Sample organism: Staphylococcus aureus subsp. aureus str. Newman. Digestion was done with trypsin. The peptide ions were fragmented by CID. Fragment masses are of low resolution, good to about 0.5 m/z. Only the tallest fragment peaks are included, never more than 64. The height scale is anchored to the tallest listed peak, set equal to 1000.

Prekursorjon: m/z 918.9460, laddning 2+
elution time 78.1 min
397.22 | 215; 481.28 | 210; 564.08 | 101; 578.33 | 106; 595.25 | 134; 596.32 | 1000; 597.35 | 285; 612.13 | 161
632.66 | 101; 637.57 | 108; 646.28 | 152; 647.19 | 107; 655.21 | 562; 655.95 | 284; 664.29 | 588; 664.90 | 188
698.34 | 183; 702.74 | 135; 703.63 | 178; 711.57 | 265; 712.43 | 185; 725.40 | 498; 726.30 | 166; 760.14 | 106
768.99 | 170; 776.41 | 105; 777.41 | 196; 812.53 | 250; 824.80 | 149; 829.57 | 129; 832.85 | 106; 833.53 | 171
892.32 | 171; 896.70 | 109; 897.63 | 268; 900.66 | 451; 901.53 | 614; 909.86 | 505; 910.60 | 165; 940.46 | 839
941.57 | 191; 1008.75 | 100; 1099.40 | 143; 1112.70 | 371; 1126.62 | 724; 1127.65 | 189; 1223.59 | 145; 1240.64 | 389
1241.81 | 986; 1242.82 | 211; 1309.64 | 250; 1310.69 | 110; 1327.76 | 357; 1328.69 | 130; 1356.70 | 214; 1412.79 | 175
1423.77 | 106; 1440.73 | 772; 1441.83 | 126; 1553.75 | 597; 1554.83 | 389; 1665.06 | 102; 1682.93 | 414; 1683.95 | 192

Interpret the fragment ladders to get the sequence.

The precursor at m/z 918.9460, charge 2+, has a neutral mass of 1835.877 Da.

Take water plus a proton (19.018) as the start and read the y series from the C-terminus:
y? 397.22: +378.20 = a stretch of undetermined residues
y? 711.57: +314.35 = a gap consistent with K/Q + W
y? 897.63: +186.06 = W
y? 1112.70: +215.07 = a gap consistent with K/Q + S, or N + T
y? 1241.81: +129.11 = E
y? 1356.70: +114.89 = D
Subtracting the last y ion from MH+: 480.18 = a stretch of undetermined residues

The b series goes from the N-terminus, and its starting value is a proton (1.007):
b? 481.28: +480.27 = a stretch of undetermined residues
b? 596.32: +115.04 = D
b? 725.40: +129.08 = E
b? 812.53: +87.13 = S
b? 940.46: +127.93 = K/Q
b? 1126.62: +186.16 = W
b? 1240.64: +114.02 = N
b? 1327.76: +87.12 = S
b? 1440.73: +112.97 = L/I
b? 1553.75: +113.02 = L/I
b? 1682.93: +129.18 = E
Difference between MH+ less water and the last b ion: 135.94 = a stretch of undetermined residues

Partial sequence: (480.27 Da)DES(K/Q)WNSLLE(135.94 Da). L = Leu or Ile.

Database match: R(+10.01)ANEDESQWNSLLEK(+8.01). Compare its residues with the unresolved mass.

R(+10.01)ANE weighs 480.232, for the gap of 480.27.
K(+8.01) weighs 136.109, for the gap of 135.94.
Peptide mass: 1835.877 Da (calculated).

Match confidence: almost certain, 99%
What each peak is: 596.32 = b5, 1241.81 = y10, 940.46 = b8, 1440.73 = b12, 1126.62 = b9, 1553.75 = b13, 909.86 = precursor-H2O(2+), 725.40 = b6, 1682.93 = b14, 1240.64 = b10, 1554.83 = b13 isotope, 1112.70 = y9, 1327.76 = b11, 897.63 = y7, 711.57 = y6, 812.53 = b7, 1309.64 = b11-H2O, 397.22 = y3, 1356.70 = y11, 1242.82 = y10 isotope, 481.28 = b4, 1683.95 = b14 isotope, 941.57 = b8 isotope, 1127.65 = b9 isotope, 1412.79 = a12, 726.30 = b6 isotope, 1223.59 = b10-NH3 or y10-H2O, 1328.69 = b11 isotope, 1441.83 = b12 isotope, 1310.69 = b11-H2O isotope, 1423.77 = b12-NH3, 578.33 = b5-H2O, 564.08 = b9(2+)